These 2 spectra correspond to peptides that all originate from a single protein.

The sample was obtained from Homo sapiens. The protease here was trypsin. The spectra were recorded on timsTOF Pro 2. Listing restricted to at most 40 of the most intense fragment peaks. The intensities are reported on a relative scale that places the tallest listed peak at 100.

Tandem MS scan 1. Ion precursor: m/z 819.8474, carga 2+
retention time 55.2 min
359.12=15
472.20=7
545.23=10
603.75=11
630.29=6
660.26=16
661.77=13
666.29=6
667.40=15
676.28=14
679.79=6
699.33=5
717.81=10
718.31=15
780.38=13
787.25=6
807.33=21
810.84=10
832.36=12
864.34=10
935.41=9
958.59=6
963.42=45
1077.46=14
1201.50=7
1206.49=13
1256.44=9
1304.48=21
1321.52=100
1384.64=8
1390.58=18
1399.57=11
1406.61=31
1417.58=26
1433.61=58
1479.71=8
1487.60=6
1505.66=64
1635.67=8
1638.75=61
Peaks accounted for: 676.28: y6, 832.36: y8, 545.23: b5, 660.26: b6, 807.33: b7, 864.34: b8, 963.42: b9, 1077.46: b10, 1206.49: b11, 603.75: b11^2, 1321.52: b12, 717.81: b13^2, 1505.66: b14, 1304.48: b12-NH3, 1417.58: b13-NH3, 810.84: parent-H2O^2, 359.12: NED internal, 472.20: NEDL internal, 718.31: b13^2 iso1
Candidate peptides:
- GDRSEDFGVNEDLAD (99%)

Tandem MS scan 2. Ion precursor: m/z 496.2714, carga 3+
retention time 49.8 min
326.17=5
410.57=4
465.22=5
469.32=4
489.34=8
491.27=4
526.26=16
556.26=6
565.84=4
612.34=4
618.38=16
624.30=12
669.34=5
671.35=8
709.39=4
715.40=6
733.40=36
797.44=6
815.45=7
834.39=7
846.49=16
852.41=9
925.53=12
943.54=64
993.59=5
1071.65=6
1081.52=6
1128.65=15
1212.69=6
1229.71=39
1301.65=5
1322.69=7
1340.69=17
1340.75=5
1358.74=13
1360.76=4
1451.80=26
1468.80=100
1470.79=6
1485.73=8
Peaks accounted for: 489.34: y4, 618.38: y5, 733.40: y6, 846.49: y7, 943.54: y8, 1071.65: y9, 1128.65: y10, 1229.71: y11, 410.57: y11^3, 1358.74: y12, 1340.69: b12, 715.40: y6-H2O, 925.53: y8-H2O, 1212.69: y11-NH3, 1340.75: y12-H2O, 671.35: y12-NH3^2, 526.26: b5-H2O, 624.30: b6-NH3, 852.41: b8-NH3, 1081.52: b10-H2O, 1322.69: b12-H2O, 326.17: PLD internal, 556.26: PLDET internal, 669.34: PLDETL internal
Candidate peptides:
- QETGKPLDETLKK (99%)

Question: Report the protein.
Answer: Annexin A1 (ANXA1, P04083).

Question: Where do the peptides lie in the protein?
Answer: QETGKPLDETLKK (86-98), GDRSEDFGVNEDLAD (186-200).

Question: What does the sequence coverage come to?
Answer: 28 of 346 residues covered (8%).